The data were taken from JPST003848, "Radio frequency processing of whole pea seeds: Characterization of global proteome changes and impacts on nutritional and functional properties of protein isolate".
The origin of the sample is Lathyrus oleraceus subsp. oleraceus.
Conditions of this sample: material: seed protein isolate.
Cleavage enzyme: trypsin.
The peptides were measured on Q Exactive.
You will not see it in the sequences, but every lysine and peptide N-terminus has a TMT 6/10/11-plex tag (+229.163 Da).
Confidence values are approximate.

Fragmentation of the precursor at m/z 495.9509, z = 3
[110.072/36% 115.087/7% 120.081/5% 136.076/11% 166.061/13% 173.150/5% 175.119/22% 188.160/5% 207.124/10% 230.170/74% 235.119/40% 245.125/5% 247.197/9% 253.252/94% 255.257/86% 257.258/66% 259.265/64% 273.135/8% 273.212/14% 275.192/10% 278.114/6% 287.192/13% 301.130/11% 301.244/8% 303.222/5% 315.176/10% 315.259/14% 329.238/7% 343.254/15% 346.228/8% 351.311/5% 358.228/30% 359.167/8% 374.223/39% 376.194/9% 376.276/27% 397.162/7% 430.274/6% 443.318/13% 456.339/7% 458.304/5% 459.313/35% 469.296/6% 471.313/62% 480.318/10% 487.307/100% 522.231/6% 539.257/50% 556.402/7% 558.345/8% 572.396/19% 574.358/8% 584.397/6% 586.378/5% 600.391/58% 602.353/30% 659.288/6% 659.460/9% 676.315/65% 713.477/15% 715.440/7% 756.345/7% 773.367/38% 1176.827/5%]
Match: GSLLLPHYNSR
Certainty: low, 50%
Lower-ranked matches: GSILLPHYNSR, low, 50%
I/L variants: identical fragment masses.
Measured neutral mass: 1484.831 Da
Fragment matches, assuming the first: b3 = 487.307; intact tag = 230.170; y5 = 676.315; b4 = 600.391; y4 = 539.257; b2 = 374.223; y6 = 773.367; H immonium = 110.072; a3 = 459.313; y1 = 175.119; a4 = 572.396; b5 = 713.477; b1 = 287.192; Y immonium = 136.076; y3 = 376.194; a2 = 346.228; y3-NH3 = 359.167; y6-NH3 = 756.345; b3-H2O = 469.296; y5-NH3 = 659.288; y4-NH3 = 522.231; y2-NH3 = 245.125